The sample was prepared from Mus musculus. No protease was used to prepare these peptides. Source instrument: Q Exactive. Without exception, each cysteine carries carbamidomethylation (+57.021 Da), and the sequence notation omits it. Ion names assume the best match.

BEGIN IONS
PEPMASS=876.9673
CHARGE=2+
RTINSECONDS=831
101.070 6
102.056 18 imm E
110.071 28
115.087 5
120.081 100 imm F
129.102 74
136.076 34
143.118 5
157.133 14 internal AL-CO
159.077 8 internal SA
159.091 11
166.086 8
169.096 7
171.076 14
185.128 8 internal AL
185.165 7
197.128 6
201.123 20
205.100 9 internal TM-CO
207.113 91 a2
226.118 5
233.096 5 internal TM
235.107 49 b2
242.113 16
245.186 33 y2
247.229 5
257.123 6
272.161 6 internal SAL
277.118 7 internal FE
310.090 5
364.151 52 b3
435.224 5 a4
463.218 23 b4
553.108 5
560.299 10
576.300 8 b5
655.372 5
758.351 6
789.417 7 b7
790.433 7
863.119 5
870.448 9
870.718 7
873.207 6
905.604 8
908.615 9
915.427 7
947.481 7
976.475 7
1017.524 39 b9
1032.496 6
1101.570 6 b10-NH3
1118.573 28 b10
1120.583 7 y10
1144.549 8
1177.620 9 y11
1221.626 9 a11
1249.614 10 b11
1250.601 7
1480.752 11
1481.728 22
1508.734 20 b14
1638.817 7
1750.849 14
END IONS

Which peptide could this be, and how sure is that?
1) SFEVIGRLDTMTSALL (99%)

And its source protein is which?
Alcohol dehydrogenase 1 (Adh1, P00329), residues 266 to 281.

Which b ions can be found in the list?
b2, b3, b4, b5, b7, b9, b10, b11 and b14.